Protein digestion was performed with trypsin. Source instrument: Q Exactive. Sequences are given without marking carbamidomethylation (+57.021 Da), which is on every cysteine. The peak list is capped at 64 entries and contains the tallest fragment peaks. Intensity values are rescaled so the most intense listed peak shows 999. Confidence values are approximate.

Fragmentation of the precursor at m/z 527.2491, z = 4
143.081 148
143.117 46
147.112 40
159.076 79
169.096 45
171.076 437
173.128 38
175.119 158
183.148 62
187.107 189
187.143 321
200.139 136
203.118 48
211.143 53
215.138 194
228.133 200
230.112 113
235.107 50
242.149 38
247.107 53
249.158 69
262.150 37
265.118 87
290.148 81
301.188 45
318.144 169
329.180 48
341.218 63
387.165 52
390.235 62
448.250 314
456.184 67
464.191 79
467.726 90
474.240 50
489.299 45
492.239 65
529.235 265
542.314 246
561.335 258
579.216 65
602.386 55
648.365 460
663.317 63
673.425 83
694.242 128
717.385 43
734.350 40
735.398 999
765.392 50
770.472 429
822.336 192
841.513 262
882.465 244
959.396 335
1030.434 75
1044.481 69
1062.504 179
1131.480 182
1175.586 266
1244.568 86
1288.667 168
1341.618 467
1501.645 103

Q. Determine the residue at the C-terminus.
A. Arginine (R)

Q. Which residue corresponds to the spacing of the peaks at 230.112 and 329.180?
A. The two peaks differ by 99.068; this matches valine (V), residue mass 99.068.

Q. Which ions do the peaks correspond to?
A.
175.119,y1
464.191,y3
579.216,y4
694.242,y5
822.336,y6
959.396,y7
1030.434,y8
1131.480,y9
1244.568,y10
1341.618,y11
1501.645,y12
159.076,b2
230.112,b3
329.180,b4
492.239,b5
301.188,a4
228.133,internal-GAV

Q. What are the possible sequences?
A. TGAVYLCPLTAHKDDCER 99%

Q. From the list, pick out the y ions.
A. y1, y3, y4, y5, y6, y7, y8, y9, y10, y11 and y12.

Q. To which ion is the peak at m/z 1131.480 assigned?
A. At m/z 1131.480: y9, corresponding to the last 9 residues (TAHKDDCER), charge 1+.